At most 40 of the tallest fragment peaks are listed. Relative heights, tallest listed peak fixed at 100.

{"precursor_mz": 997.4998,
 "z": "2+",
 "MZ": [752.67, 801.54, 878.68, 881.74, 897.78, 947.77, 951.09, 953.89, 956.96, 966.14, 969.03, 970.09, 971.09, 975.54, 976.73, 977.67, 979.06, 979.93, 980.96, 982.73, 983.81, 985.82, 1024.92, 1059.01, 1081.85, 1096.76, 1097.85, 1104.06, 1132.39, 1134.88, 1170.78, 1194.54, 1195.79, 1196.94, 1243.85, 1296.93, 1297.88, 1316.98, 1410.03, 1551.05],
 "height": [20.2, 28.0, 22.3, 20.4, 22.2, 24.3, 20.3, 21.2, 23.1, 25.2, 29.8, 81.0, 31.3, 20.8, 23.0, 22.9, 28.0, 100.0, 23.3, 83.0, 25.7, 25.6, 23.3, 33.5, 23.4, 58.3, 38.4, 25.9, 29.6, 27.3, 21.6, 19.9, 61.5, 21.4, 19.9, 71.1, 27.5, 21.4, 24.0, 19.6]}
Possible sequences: {"VNIEEITNVTEYEELAK": 0.99}
Formula: C87H140N20O33 | Theoretical neutral mass: 1992.9892 Da | Precursor error: -2.1 ppm | Explained intensity: 37% | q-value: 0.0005 | Source protein: (S)-2-hydroxy-acid oxidase (SELMODRAFT_266585, D8QNN2) | Observed mass: 1992.985 Da | Order taken from the database: V1-E5, Y12-K17
Peak annotations: [(752.67, "y6"), (881.74, "y7 +E"), (982.73, "y8 +T"), (1081.85, "y9 +V"), (1195.79, "y10 +N"), (1296.93, "y11 +T"), (1410.03, "y12 +I"), (1096.76, "b10-NH3"), (983.81, "y8+i"), (1097.85, "b10-NH3+i"), (1196.94, "y10+i"), (1297.88, "y11+i")]

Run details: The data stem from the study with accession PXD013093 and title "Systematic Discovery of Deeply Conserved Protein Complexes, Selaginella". This sample is of Selaginella moellendorffii origin. Experimental condition: run type: fraction series; material: green tissue; extract: native protein extract, size exclusion chromatography; fraction: SEC fraction 23. Digestion of the proteins employed trypsin. MS used: Orbitrap Fusion Lumos. Expect fragment mass errors of up to 0.5 m/z.